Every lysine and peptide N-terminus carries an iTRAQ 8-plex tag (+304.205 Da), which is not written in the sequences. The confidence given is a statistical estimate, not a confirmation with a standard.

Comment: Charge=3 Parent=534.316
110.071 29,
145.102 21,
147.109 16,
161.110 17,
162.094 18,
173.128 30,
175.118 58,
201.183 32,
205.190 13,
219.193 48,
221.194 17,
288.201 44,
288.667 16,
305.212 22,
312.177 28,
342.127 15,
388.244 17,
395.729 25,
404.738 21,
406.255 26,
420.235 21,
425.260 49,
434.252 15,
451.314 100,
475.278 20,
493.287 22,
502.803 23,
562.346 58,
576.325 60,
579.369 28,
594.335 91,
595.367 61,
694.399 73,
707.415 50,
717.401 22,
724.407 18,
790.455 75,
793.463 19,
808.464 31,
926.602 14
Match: TSTLTVDQK 99%
Calculated monoisotopic mass: 1599.9293 Da; Matched intensity: 50%; Cleavages seen: 8 of 8; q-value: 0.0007; From protein: Alanine--tRNA ligase (PTTT1_LOCUS14719, A0A8J9T9Q1); Protein's organism: Phaeodactylum tricornutum; Neutral mass: 1599.926 Da; Order taken from the database: none
Matched peaks: 451.314 is y1 | 579.369 is y2 | 694.399 is y3 | 793.463 is y4 | 406.255 is b1 | 493.287 is b2 | 594.335 is b3 | 707.415 is b4 | 808.464 is b5 | 562.346 is y2-NH3 | 475.278 is b2-H2O | 576.325 is b3-H2O | 790.455 is b5-H2O | 305.212 is tag ion

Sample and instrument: The sample material stems from Phaeodactylum tricornutum. Sample details: material: cells. Cleavage enzyme: trypsin. The data come from LTQ Orbitrap Velos.